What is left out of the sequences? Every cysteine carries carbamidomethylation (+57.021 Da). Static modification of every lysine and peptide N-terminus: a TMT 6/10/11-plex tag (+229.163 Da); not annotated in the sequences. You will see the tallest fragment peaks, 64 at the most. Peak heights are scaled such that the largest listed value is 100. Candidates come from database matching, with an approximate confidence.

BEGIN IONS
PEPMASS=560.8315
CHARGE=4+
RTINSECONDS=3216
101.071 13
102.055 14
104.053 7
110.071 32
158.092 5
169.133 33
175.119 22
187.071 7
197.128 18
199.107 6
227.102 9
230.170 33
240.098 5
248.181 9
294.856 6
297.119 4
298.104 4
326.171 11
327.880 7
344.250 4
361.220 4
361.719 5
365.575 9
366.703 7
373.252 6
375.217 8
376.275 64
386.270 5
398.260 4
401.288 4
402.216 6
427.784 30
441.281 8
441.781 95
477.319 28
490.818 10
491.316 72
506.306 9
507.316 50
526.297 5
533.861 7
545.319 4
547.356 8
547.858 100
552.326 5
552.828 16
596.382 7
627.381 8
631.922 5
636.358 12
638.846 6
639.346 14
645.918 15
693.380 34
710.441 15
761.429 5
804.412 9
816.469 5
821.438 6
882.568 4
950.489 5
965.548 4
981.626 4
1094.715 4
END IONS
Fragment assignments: 376.275 [y(1) +K], 507.316 [y(2) +M], 636.358 [y(3) +E], 693.380 [y(4) +G], 821.438 [y(5) +Q], 950.489 [y(6) +E], 373.252 [b(3)(2+) +KGT], 441.781 [b(4)(2+) +H], 294.856 [b(4)(3+)], 981.626 [b(5) +V], 491.316 [b(5)(2+)], 327.880 [b(5)(3+)], 1094.715 [b(6) +L], 547.858 [b(6)(2+)], 365.575 [b(6)(3+)], 596.382 [b(7)(2+) +P], 645.918 [b(8)(2+) +V], 710.441 [b(9)(2+) +E], 804.412 [y(5)-NH3], 402.216 [y(5)-H2O(2+)], 169.133 [int(PV-CO)], 187.071 [int(GE)], 197.128 [int(PV)], 326.171 [int(PVE)], 101.071 [imm(Q)], 102.055 [imm(E)], 104.053 [imm(M)], 110.071 [imm(H)], 230.170 [intact tag]
Interpretation: KGTHVLPVEQGEMK (0.99)
Mods: only the fixed ones; Calculated mass: 2239.2967 Da; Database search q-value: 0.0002; From protein: Alpha-2-macroglobulin (A2M, A0A8C0PDB0); Protein positions: 508-521; Taxon: Canis lupus

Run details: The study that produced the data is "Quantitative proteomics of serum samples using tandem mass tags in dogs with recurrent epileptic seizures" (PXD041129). The sample was obtained from Canis lupus. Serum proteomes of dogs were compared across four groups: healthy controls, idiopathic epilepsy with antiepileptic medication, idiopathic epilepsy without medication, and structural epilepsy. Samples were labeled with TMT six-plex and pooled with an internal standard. Sample details: material: serum. The proteins had been digested by trypsin. The instrument in this experiment was Q Exactive.